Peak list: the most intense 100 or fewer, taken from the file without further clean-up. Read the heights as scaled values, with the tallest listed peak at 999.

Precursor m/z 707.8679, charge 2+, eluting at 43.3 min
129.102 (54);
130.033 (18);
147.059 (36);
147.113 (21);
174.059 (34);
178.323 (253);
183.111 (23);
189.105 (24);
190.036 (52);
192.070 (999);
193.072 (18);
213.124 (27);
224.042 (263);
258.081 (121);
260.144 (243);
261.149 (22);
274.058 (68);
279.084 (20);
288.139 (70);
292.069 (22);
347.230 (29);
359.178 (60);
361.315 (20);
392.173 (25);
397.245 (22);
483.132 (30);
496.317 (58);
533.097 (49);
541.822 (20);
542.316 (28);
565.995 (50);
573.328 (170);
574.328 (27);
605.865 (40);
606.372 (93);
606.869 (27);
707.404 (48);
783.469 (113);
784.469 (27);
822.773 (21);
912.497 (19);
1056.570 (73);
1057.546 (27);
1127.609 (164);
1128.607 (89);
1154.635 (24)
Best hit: C[Propionamide]LAGSEPIPESLK
Estimated confidence: near certain, 99%
Other candidates: none in contention
Molecular formula: C61H103N15O21S; Precursor error: +2.7 ppm; Matched intensity: 33%; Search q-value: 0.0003; Order not shown by the fragments: C1-L2, G4-S5, P7-I8, P9-E10, S11-L12
Assignments: 147.11 -> y1, 347.23 -> y3, 573.33 -> y5, 783.47 -> y7, 912.50 -> y8, 1056.57 -> y10, 1127.61 -> y11, 288.14 -> b2, 359.18 -> b3, 129.10 -> y1-H2O, 147.06 -> a1, 260.14 -> a2, 261.15 -> a2 M+1, 574.33 -> y5 M+1, 784.47 -> y7 M+1, 1128.61 -> y11 M+1

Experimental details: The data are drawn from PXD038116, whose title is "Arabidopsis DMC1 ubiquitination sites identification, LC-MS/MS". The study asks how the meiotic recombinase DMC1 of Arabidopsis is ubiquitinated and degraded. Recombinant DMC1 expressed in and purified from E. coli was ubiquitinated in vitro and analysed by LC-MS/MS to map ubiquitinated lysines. The sample: organism: Arabidopsis thaliana; material: recombinant DMC1 protein purified from Escherichia coli; treatment: in vitro ubiquitination assay. Enzyme: trypsin. For these measurements the instrument was Orbitrap Fusion Lumos.